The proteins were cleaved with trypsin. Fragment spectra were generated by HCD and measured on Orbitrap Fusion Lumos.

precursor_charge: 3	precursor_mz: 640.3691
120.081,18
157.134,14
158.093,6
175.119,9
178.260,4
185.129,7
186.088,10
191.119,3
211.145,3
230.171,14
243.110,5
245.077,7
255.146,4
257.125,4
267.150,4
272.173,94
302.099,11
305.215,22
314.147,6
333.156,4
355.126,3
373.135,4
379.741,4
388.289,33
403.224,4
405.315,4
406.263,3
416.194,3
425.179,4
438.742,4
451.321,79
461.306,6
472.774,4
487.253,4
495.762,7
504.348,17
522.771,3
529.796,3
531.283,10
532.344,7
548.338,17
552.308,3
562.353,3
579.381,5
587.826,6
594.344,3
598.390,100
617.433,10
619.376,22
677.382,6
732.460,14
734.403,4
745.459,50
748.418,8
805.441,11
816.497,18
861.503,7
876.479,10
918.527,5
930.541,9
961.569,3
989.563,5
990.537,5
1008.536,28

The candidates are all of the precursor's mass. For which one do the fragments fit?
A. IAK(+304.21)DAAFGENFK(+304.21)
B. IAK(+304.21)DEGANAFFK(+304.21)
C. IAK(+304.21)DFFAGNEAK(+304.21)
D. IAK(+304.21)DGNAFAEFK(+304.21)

Answer: B
b and y ions matched: 5 for A, 13 for B, 4 for C and 5 for D.

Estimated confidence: 99%
Explained peaks: {"F immonium": 120.081, "a2+": 157.134, "internal AN-CO": 158.093, "b2+": 185.129, "internal AN": 186.088, "internal GAN": 243.110, "internal DE": 245.077, "internal ANA": 257.125, "internal DEG": 302.099, "whole tag": 305.215, "internal GANA": 314.147, "internal NAF": 333.156, "internal DEGA": 373.135, "y1+": 451.321, "internal AK(+304.21)": 504.348, "internal K(+304.21)D": 548.338, "b8++": 552.308, "b9++": 587.826, "y2+": 598.390, "b3+": 617.433, "internal AK(+304.21)D": 619.376, "internal K(+304.21)DE": 677.382, "b4+": 732.460, "internal K(+304.21)DEG": 734.403, "y3+": 745.459, "internal AK(+304.21)DE": 748.418, "y4+": 816.497, "b5+": 861.503, "b6+": 918.527, "y5+": 930.541, "a7+": 961.569, "b7+": 989.563}